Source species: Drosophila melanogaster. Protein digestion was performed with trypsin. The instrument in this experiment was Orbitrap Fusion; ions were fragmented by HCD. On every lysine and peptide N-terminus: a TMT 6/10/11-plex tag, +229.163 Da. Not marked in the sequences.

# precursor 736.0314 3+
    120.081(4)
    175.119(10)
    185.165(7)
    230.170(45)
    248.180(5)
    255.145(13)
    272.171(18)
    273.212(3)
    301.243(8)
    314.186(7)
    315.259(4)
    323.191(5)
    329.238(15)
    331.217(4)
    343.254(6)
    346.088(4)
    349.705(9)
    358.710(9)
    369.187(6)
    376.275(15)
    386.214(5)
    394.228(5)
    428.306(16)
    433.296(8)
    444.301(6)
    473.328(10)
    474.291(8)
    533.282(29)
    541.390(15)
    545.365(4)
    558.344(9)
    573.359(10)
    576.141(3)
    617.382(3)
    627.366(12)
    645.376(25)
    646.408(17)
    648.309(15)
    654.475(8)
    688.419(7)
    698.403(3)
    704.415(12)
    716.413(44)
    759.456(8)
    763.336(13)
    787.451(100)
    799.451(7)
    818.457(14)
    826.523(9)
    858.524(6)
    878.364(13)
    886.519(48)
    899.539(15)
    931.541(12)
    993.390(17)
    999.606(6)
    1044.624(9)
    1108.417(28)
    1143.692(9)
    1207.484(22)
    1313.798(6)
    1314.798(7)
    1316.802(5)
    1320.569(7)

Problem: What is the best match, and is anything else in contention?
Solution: TLNSAAVIVDDDDDFNPR 0.99

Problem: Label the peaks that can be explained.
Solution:
y1	175.119
y2	272.171
y3	386.214
y4	533.282
y5	648.309
y6	763.336
y7	878.364
y8	993.390
y9	1108.417
y10	1207.484
y11	1320.569
b1	331.217
b2	444.301
b3	558.344
b4	645.376
b5	716.413
b6	787.451
b7	886.519
b8	999.606
y2-NH3	255.145
y3-NH3	369.187
b4-H2O	627.366
b5-H2O	698.403
a4	617.382
a5	688.419
a6	759.456
a7	858.524
internal DDD	346.088
imm(F)	120.081
cleaved tag	230.170

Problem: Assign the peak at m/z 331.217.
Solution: The peak at m/z 331.217 belongs to b1, i.e. the first residue (T), charge 1+.

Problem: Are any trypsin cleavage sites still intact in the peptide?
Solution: It has none.

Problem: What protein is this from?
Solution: Liquid facets-Related, isoform D (lqfR, Q8IN05), residues 370 to 387.

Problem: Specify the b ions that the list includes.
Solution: b1, b2, b3, b4, b5, b6, b7 and b8.